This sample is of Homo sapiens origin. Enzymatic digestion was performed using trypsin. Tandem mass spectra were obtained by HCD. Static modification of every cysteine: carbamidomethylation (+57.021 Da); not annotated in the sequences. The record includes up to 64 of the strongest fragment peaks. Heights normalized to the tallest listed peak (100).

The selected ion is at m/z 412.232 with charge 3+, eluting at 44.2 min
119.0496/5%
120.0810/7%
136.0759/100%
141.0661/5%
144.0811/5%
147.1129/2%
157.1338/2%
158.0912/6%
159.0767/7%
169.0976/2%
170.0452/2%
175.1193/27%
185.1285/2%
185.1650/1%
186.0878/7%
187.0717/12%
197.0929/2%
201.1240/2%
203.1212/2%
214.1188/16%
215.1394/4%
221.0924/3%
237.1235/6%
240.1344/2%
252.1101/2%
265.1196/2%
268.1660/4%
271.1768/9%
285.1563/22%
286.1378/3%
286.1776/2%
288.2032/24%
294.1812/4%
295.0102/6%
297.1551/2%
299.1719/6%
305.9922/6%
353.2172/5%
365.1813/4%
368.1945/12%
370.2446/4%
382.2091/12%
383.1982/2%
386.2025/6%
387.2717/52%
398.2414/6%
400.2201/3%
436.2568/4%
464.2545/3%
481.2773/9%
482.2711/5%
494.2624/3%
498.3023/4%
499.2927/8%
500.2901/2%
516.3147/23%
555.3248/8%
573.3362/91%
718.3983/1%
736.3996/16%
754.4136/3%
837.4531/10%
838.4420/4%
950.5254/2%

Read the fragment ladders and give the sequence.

The precursor m/z of 412.232 at charge 3+ translates to a neutral mass of 1233.674 Da.

y ladder, read from the C-terminal end, beginning with water plus a proton (19.018):
y1 175.1193: +156.1015 = R
y2 288.2032: +113.0839 = L/I
y3 387.2717: +99.0685 = V
y4 516.3147: +129.0430 = E
y5 573.3362: +57.0215 = G
y6 736.3996: +163.0634 = Y
y7 837.4531: +101.0535 = T
y8 950.5254: +113.0723 = L/I
From the end of the y ladder to the whole peptide (MH+): 284.16 = a gap (could be Q + R, in either order)

b series, read from the N-terminus, beginning at a proton (1.007):
b2 214.1188: +213.1115 = a gap (could be G + R, or N + V, in either order)
b3 285.1563: +71.0375 = A
b4 398.2414: +113.0851 = L/I
b5 499.2927: +101.0513 = T

These steps get as far as {213.1115}ALTYGEVLR, leaving the gaps open. Mass does not tell L from I, so L stands for either.

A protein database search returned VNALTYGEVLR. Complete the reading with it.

The gap of 213.1115 is VN, calculated 213.111.
Peptide mass: 1233.672 Da (calculated).

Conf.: 99%
Marked peaks: 136.0759 immonium Y, 573.3362 y5+, 387.2717 y3+, 175.1193 y1+, 288.2032 y2+, 516.3147 y4+, 285.1563 b3+, 736.3996 y6+, 214.1188 b2+, 187.0717 int. GE, 837.4531 y7+, 481.2773 b5-H2O+, 271.1768 y2-NH3+, 499.2927 b5+, 555.3248 y5-H2O+, 186.0878 int. NA, 159.0767 int. GE-CO, 158.0912 y1-NH3+, 398.2414 b4+, 299.1719 int. NAL, 237.1235 int. TY-CO, 268.1660 int. ALT-H2O, 498.3023 y4-H2O+, 215.1394 int. LT, 370.2446 y3-NH3+, 400.2201 int. NALT, 221.0924 int. YG, 286.1378 int. GEV, 157.1338 int. AL-CO, 185.1285 int. AL, 950.5254 y8+, 286.1776 int. ALT, 265.1196 int. TY, 197.0929 b2-NH3+